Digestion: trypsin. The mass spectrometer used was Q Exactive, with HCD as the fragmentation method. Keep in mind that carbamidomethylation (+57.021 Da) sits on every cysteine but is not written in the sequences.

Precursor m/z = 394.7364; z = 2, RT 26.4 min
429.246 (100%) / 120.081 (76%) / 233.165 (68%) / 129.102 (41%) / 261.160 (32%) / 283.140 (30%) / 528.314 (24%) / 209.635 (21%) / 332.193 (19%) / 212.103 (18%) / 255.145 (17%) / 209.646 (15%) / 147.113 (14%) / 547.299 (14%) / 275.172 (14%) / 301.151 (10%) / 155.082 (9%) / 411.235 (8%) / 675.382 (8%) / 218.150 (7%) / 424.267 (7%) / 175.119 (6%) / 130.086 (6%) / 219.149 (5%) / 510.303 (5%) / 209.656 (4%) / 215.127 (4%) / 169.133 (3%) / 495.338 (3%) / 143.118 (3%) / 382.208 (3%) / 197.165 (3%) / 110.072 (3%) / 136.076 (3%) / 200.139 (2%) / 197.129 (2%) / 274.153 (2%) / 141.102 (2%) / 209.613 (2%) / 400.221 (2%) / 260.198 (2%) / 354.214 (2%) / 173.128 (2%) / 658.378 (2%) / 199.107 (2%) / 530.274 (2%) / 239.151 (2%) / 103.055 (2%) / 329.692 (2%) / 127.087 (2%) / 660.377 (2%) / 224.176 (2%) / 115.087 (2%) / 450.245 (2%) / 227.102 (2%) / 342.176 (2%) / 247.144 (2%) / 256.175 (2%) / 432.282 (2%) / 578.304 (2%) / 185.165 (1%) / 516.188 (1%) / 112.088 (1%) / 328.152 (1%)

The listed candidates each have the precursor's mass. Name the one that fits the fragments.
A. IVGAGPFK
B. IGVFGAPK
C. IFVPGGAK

C, namely IFVPGGAK.

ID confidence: firm, 99%
Peak identities: 120.081 is imm(F), 127.087 is int(PG-28), 129.102 is y(1)-18, 130.086 is y(1)-17, 147.113 is y(1), 155.082 is int(PG), 169.133 is int(VP-28), 197.129 is int(VP), 200.139 is y(2)-18, 212.103 is int(PGG), 215.127 is y(5)^2+, 218.150 is y(2), 219.149 is int(FV-28), 233.165 is a(2), 247.144 is int(FV), 261.160 is b(2), 275.172 is y(3), 283.140 is int(PGGA), 332.193 is y(4), 429.246 is y(5), 528.314 is y(6), 675.382 is y(7)